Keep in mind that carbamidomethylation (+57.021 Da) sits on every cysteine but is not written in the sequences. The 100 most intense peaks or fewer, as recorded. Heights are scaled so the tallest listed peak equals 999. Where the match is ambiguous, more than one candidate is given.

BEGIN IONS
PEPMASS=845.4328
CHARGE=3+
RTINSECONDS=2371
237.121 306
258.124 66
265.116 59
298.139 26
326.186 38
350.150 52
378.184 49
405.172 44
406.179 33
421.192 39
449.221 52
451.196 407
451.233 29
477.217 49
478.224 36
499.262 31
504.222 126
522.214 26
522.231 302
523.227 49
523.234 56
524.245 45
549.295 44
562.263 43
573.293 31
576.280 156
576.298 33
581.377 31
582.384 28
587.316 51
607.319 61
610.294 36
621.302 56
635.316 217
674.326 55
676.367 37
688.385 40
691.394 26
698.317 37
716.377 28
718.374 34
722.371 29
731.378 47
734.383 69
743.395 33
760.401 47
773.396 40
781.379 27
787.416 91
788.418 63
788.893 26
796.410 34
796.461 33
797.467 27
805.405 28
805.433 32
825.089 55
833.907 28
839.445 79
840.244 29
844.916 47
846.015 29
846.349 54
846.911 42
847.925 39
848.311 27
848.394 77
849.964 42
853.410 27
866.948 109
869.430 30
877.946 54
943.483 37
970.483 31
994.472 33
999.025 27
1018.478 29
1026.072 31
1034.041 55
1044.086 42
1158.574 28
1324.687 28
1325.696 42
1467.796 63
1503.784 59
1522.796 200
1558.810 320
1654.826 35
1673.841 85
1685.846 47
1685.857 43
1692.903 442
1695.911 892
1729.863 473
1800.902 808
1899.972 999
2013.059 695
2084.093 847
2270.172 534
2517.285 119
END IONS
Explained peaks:
581.377 → y5
1324.687 → y12
731.378 → y13++
1558.810 → y14
1729.863 → y16
1800.902 → y17
1899.972 → y18
2013.059 → y19
2084.093 → y20
2270.172 → y21
265.116 → b2
451.196 → b3
522.231 → b4
635.316 → b5
734.383 → b6
805.433 → b7
722.371 → y13-H2O++
1654.826 → y15-H2O
1034.041 → y20-NH3++
504.222 → b4-H2O
716.377 → b6-H2O
787.416 → b7-H2O
237.121 → a2
607.319 → a5
258.124 → int. WA
350.150 → int. YW
406.179 → int. GNPH
562.263 → int. PHPTE
523.234 → b4 isotope
788.418 → b7-H2O isotope
1325.696 → y12 isotope
Possible peptides: {"TYWAIVAGNPHPTEGVMELHLAK": 0.90}
Mods: none | Elemental formula: C116H176N30O32S | Calculated monoisotopic mass: 2533.2788 Da | Mass error: -0.9 ppm | Share of listed intensity explained: 61% | Bond coverage: 10 of 22 | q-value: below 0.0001 | Observed mass: 2533.277 Da | Residues whose order the peaks leave open: T1-Y2, G8-N9, P12-E18, L19-K23

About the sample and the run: Sample origin: Caulobacter vibrioides NA1000. Recorded for this sample: strain: NA1000; material: whole cells. Enzyme: trypsin. Run on timsTOF Pro.